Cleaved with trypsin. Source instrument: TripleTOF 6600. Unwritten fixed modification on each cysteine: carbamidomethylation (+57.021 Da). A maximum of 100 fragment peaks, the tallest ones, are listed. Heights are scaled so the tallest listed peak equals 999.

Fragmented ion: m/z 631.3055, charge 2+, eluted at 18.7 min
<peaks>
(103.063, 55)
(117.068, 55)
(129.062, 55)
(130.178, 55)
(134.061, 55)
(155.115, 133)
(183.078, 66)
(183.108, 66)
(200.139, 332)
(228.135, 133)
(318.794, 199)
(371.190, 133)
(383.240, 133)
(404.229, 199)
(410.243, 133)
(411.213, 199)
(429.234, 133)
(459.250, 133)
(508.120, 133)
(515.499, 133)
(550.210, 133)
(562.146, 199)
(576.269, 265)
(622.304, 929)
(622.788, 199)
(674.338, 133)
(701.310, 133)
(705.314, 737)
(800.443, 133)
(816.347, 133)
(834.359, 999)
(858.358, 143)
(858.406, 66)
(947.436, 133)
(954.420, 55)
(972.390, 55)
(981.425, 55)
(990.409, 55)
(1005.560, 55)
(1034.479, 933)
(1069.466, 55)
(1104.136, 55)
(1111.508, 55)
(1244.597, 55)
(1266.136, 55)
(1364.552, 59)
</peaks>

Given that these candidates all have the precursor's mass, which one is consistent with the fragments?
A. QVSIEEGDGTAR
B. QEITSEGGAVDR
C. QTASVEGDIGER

A
Looking at matched b and y ions, we get 7 for A, 1 for B and 0 for C.

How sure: high
Assigned peaks:
200.139 → a2+
228.135 → b2+
404.229 → y4+
410.243 → b4-H2O+
429.234 → internal-VSIE
576.269 → y6+
622.304 → prec-H2O++
622.788 → prec-NH3++
705.314 → y7+
816.347 → y8-H2O+
834.359 → y8+
947.436 → y9+
1034.479 → y10+
1069.466 → b11-H2O+